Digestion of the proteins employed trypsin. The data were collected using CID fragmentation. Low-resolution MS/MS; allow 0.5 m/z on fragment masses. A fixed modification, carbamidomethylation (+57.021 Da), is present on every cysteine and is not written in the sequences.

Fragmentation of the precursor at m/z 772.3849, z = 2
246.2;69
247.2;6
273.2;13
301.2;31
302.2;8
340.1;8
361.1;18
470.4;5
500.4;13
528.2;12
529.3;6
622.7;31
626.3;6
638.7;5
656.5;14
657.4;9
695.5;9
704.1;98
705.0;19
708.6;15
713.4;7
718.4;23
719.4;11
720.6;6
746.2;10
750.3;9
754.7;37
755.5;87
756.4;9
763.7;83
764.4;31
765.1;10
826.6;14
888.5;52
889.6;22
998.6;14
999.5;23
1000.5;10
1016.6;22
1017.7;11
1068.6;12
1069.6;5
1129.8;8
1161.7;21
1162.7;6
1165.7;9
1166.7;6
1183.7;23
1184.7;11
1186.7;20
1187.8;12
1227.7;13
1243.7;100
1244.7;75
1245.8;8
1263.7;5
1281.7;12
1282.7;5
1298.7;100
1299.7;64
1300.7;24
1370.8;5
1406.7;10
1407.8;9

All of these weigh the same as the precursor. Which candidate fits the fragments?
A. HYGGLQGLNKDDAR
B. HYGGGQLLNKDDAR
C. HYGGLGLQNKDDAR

A, i.e. HYGGLQGLNKDDAR.

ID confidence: very strong
Fragment assignments:
246.2 y2
273.2 a2
301.2 b2
340.1 b3-H2O
361.1 y3
500.4 a5
528.2 b5
622.7 y12^2+
656.5 b6
704.1 y13^2+
713.4 b7
718.4 y6
719.4 y6 13C
763.7 prec-H2O^2+
826.6 b8
888.5 y8
889.6 y8 13C
998.6 y9-H2O
999.5 y9-NH3
1000.5 y9-NH3 13C
1016.6 y9
1017.7 y9 13C
1068.6 b10
1069.6 b10 13C
1129.8 y10
1165.7 b11-H2O
1183.7 b11
1184.7 b11 13C
1186.7 y11
1187.8 y11 13C
1243.7 y12
1244.7 y12 13C
1281.7 b12-NH3
1282.7 b12-NH3 13C
1298.7 b12
1299.7 b12 13C
1406.7 y13
1407.8 y13 13C